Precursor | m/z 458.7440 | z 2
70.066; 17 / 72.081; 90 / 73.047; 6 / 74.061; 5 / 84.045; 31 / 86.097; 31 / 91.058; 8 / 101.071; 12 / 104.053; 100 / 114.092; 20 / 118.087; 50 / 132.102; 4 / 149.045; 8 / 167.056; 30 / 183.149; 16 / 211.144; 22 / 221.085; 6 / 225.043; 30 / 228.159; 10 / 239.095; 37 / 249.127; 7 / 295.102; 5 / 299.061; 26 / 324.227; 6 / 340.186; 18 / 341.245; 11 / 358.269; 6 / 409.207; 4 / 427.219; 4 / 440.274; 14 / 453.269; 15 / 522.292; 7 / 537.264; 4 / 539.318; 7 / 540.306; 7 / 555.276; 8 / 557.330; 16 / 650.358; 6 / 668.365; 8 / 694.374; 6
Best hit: LPIESQMV [0.99]
Modifications: none | Elemental formula: C40H69N9O13S | Mass error: -0.1 ppm | Bonds covered: 6 of 7 | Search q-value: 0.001 | From protein: U5 small nuclear ribonucleoprotein 200 kDa helicase (SNRNP200, O75643) | Residues: 887-894 | Protein's organism: Homo sapiens
Fragment ions: 118.087 y1 +V, 249.127 y2 +M, 211.144 b2 +LP, 324.227 b3 +I, 453.269 b4 +E, 540.306 b5 +S, 668.365 b6 +Q, 522.292 b5-18, 650.358 b6-18, 183.149 a2, 340.186 PIE internal, 427.219 PIES internal, 555.276 PIESQ internal, 70.066 immonium P, 72.081 immonium V, 84.045 immonium E-18, 86.097 immonium L/I, 101.071 immonium Q, 104.053 immonium M

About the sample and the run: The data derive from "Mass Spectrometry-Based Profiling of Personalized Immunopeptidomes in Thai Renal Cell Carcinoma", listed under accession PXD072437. The origin of the sample is Homo sapiens. Conditions of this sample: material: kidney tumour tissue; clinical group: renal cell carcinoma; extract: HLA class I immunopeptides (W6/32 immunoprecipitation); fraction: 3. The experiment did not involve protease digestion of the sample. The data come from Q Exactive HF.